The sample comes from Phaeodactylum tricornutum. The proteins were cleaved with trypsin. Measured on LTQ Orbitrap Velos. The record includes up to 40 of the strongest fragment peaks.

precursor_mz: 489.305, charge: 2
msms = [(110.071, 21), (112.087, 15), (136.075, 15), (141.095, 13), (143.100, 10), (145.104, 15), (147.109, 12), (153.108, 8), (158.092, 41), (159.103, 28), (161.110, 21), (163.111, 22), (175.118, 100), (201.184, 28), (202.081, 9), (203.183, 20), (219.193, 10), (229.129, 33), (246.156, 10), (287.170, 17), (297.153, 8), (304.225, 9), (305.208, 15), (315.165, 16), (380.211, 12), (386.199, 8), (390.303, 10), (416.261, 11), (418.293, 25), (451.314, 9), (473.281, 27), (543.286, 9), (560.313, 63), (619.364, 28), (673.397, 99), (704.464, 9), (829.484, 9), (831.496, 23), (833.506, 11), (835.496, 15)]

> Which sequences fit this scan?
(itraq8)-ISGGLAR (99%)

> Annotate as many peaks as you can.
y1 +R: 175.118
y2 +A: 246.156
y4 +GL: 416.261
y5 +G: 473.281
y6 +S: 560.313
b1 +(itraq8)-I: 418.293
b4 +SGG: 619.364
y1-NH3: 158.092
y2-NH3: 229.129
y6-NH3: 543.286
a1: 390.303
int SGG: 202.081
int SGGL: 315.165
immonium R-NH3: 112.087